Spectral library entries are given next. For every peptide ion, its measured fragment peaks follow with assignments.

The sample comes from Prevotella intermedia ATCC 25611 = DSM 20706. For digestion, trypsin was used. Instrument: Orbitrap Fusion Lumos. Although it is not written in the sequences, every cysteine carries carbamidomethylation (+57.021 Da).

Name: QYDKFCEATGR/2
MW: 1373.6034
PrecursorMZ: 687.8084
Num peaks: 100
110.071 33
120.080 12 Imm-F
128.107 9
129.102 60
130.086 13
147.112 29
159.076 10
167.092 6
173.128 20
175.118 9 y1
183.113 7
195.087 13
201.123 12
216.134 12
226.118 13
234.144 39
239.113 6
240.134 20
244.129 11
246.123 16
247.107 20
258.144 8
264.134 18 a2
266.124 7
274.118 11 b2-H2O
275.102 8 b2-NH3
305.181 23
306.144 5
333.187 8 y3
367.172 7
374.239 6
389.145 13 b3-H2O
404.224 19 y4
427.701 7
438.247 7
445.276 6
452.250 33
466.240 12
477.232 16
484.734 11 y8++
533.267 12 y5
534.729 7
542.248 10 y9++
551.318 8
557.933 8
560.303 8
578.790 6
579.600 8
584.263 8
621.953 7
622.355 15
628.633 6
634.299 14
634.637 15
639.299 6
644.279 6
648.290 19
649.633 9
655.635 10
655.969 12
661.657 8
665.292 13 b5-NH3
667.320 10
667.994 7
670.296 8
670.794 11
675.797 10
678.802 47 p-H2O++
679.301 82 p-NH3++
679.799 100 p-NH3++ isotope
689.808 12
693.298 51 y6
705.391 6
707.794 9
717.341 7
721.808 20
725.328 17
743.331 7
748.325 10
748.823 14
749.845 5
757.327 34
767.868 11
792.863 9
799.866 18
806.859 9
807.360 14
827.392 5
833.446 8
836.893 6
840.365 61 y7
844.394 16
868.390 8
897.448 7
900.426 8
932.427 6
951.447 6
968.460 18 y8
1019.514 17
1083.493 39 y9
Confidence: 0.99